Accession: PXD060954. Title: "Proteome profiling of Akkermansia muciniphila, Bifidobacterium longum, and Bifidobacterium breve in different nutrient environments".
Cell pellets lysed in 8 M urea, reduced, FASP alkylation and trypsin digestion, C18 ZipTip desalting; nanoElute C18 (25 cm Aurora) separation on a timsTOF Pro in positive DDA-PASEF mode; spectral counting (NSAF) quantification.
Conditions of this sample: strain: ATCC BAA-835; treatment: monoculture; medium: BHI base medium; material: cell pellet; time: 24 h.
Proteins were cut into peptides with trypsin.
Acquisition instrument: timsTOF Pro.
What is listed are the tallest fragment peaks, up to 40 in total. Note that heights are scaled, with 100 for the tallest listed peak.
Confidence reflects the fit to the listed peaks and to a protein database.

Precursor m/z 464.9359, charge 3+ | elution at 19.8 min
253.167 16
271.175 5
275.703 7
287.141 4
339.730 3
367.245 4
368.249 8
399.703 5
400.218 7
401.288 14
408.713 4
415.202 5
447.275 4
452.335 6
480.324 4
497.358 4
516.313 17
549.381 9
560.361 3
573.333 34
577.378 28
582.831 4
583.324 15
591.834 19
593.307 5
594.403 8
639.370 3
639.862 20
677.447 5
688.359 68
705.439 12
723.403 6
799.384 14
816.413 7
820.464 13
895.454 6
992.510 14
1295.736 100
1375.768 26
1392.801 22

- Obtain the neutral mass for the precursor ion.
  Evaluating 3 × (m/z − 1.00728) gives 1391.786 Da.

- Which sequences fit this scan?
  PLRPLQDGDLIR
Confidence in the match: secure, 99%

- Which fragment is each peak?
  y2-NH3 at 271.175, b3 at 367.245, y7-H2O++ at 399.703, y3 at 401.288, y7++ at 408.713, b4-NH3 at 447.275, internal LRPL at 480.324, y4 at 516.313, y5 at 573.333, b5 at 577.378, y10-H2O++ at 582.831, y10-NH3++ at 583.324, y10++ at 591.834, y11-H2O++ at 639.370, y11-NH3++ at 639.862, a6 at 677.447, y6 at 688.359, b6 at 705.439, y7-NH3 at 799.384, y7 at 816.413, b7 at 820.464, b9 at 992.510, y11 at 1295.736